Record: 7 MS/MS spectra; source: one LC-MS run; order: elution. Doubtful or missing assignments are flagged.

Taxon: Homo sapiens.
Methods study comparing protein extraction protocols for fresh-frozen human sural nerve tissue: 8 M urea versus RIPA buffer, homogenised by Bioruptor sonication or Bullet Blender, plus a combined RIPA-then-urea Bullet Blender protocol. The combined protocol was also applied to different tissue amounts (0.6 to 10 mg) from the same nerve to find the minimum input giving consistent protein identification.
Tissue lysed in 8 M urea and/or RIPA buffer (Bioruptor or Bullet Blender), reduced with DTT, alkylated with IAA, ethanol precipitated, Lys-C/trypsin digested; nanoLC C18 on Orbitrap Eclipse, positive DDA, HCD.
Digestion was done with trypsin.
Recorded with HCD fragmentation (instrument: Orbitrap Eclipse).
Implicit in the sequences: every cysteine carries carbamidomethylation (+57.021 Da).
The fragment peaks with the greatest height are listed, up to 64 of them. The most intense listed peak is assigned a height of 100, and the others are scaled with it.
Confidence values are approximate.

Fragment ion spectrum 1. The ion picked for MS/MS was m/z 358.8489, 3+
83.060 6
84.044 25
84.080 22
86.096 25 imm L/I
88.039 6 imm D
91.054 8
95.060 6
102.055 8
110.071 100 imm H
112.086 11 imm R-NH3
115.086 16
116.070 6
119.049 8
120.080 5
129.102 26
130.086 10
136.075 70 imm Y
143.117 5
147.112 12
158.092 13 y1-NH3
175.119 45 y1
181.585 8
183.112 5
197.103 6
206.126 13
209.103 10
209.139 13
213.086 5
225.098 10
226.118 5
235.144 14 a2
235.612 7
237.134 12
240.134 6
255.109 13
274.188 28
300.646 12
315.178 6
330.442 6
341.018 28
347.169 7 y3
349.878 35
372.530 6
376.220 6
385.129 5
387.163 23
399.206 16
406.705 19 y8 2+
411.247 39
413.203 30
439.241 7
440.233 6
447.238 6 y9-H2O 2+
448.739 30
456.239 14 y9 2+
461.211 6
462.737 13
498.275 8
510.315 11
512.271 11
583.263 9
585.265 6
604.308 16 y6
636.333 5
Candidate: YVAHSGIGDR
Posterior probability: 99%
PTMs: none
Species: Homo sapiens

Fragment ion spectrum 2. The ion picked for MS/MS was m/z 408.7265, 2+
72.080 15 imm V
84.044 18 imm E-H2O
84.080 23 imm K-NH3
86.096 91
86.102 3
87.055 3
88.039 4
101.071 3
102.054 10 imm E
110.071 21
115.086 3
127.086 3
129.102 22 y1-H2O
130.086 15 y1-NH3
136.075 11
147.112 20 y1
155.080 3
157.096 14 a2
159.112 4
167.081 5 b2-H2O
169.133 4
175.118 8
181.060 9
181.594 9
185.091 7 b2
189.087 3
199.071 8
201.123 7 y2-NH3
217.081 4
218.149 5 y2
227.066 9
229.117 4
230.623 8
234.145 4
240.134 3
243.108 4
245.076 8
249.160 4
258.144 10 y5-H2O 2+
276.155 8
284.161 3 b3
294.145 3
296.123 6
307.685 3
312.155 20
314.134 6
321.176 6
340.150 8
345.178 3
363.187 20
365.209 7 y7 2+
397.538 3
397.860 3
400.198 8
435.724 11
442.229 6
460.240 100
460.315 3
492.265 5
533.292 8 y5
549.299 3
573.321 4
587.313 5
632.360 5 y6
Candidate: SPVSVEAK
Posterior probability: 99%
PTMs: none
Species: Homo sapiens

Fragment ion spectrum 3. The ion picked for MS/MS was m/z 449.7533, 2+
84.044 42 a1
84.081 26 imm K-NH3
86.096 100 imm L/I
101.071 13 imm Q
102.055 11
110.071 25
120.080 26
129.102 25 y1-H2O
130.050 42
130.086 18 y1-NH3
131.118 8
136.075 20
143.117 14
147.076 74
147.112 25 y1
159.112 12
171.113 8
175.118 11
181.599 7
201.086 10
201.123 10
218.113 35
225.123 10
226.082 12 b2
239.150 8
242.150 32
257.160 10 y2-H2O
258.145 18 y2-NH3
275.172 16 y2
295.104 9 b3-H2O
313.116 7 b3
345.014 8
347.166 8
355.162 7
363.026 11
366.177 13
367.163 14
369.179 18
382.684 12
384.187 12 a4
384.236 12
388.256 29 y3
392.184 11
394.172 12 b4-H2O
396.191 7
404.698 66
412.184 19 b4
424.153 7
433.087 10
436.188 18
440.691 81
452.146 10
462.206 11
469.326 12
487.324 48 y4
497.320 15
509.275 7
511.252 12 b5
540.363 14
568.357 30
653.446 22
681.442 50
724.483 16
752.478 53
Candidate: [Gln->pyro-Glu]-QNSVVLQK
Posterior probability: 99%
PTMs: cyclisation to pyroglutamate on the N-terminus
Species: Homo sapiens

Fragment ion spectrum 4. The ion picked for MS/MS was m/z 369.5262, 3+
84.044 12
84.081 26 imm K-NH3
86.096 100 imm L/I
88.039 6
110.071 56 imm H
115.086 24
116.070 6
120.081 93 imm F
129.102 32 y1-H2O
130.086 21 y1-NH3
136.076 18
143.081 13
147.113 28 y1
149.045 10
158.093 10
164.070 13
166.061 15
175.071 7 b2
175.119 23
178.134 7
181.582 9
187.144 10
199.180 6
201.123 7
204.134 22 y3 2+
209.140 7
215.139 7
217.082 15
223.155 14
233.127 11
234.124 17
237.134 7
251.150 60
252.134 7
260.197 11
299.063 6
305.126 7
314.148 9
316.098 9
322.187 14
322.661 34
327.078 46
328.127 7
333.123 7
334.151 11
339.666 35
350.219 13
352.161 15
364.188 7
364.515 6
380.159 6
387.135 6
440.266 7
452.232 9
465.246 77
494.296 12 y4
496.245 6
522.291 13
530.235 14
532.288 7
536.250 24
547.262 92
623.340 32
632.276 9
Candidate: SSMAVHSLFK
Posterior probability: 85%
PTMs: none
Species: Homo sapiens

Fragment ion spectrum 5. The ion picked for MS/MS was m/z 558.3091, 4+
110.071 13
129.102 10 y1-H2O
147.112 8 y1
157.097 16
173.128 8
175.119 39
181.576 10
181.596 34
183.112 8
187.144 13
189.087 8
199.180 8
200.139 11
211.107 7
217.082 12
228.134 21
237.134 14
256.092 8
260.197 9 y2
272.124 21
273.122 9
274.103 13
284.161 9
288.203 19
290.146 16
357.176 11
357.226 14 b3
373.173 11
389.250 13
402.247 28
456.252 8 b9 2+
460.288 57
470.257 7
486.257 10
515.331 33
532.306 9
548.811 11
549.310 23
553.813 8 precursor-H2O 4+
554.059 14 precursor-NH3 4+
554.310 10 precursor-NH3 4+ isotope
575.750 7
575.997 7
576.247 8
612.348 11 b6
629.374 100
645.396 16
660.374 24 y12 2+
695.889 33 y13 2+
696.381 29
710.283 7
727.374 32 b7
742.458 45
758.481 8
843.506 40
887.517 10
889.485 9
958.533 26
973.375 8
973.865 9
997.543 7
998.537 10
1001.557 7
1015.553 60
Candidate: RTVPTGDLALRPGTVSGYEIK
Posterior probability: 90%
PTMs: none
Species: Homo sapiens
Further peaks fit a co-eluting peptide: VGDTLNLNLR, charge 2, m/z 557.81; its peaks: 157.10 is b2 | 175.12 is y1 | 272.12 is b3 | 288.20 is y2 | 373.17 is b4 | 402.25 is y3 | 486.26 is b5 | 515.33 is y4 | 629.37 is y5 | 742.46 is y6 | 843.51 is y7 | 958.53 is y8 | 1015.55 is y9

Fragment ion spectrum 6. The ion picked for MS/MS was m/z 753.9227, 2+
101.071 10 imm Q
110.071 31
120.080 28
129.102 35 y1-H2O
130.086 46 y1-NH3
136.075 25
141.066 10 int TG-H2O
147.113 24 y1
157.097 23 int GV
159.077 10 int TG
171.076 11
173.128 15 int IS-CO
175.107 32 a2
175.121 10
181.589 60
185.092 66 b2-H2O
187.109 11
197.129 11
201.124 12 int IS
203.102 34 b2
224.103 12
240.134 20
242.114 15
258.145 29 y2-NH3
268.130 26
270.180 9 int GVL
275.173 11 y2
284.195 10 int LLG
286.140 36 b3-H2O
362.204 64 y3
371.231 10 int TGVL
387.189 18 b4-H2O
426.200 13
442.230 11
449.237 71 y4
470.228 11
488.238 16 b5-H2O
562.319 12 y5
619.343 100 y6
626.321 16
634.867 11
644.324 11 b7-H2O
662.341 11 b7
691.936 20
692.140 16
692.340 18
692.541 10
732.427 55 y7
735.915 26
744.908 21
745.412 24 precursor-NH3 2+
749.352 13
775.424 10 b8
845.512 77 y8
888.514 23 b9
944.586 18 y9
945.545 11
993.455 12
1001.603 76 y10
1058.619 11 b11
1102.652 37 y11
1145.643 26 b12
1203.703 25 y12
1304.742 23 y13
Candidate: TTTTTGVLLGISSQK
Posterior probability: 99%
PTMs: none
Species: Homo sapiens

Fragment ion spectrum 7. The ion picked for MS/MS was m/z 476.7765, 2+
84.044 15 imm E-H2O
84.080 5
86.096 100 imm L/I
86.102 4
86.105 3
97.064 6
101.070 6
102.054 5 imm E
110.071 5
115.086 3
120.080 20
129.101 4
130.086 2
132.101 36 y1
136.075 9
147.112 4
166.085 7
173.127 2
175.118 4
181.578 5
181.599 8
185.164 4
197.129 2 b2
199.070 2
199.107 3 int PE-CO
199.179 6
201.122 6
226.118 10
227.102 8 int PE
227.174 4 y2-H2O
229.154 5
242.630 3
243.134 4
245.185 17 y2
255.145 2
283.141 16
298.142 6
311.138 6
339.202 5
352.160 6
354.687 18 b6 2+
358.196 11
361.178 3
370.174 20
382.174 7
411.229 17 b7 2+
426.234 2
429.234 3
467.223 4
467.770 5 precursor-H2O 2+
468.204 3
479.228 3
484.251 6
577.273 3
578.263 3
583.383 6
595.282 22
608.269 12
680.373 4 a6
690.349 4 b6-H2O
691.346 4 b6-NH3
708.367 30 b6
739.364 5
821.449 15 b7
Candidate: VPPEERLI
Posterior probability: 45%
Next best: VPPERELI - 10%